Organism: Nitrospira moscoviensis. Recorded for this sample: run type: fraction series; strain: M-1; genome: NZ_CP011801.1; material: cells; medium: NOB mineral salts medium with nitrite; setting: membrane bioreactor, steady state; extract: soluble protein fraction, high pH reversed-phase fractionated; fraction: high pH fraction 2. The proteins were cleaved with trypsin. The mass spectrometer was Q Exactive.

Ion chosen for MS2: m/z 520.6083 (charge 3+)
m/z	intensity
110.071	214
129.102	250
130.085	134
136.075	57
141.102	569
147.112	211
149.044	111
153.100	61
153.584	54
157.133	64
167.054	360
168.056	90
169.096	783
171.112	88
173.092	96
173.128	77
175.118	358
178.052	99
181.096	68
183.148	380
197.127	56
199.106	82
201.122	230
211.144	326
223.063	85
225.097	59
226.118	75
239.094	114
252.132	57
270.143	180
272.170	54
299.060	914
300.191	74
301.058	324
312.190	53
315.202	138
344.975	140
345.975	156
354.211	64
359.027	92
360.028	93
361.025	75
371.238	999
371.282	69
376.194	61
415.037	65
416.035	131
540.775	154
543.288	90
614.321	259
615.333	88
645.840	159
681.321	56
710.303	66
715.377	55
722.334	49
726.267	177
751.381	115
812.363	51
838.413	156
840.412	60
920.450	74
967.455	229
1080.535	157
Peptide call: PATPIIESHAGDPVR
Estimated confidence: 0.99
Molecular formula: C68H110N20O22; Monoisotopic mass: 1558.8104 Da; Precursor mass error: -4.7 ppm; Share of listed intensity explained: 53%; Cleavages seen: 10 of 14; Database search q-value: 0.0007; Measured neutral mass: 1558.803 Da; Order taken from the database: P1-A2, P4-I5, G11-D12, P13-V14
Peaks accounted for: 371.238 is y_3; 169.096 is b_2; 141.102 is a_2; 183.148 is PI-CO internal; 175.118 is y_1; 211.144 is PI internal; 614.321 is y_6; 967.455 is y_9; 110.071 is imm(H); 270.143 is b_3; 645.840 is y_12 2+; 1080.535 is y_10; 838.413 is y_8; 540.775 is y_10 2+; 751.381 is y_7; 173.092 is AT internal; 543.288 is y_5; 171.112 is TP-CO internal; 199.106 is TP internal; 181.096 is TP-H2O internal; 354.211 is y_3-NH3; 376.194 is y_7 2+; 225.097 is SH internal; 252.132 is b_3-H2O; 197.127 is PV internal; 312.190 is TPI internal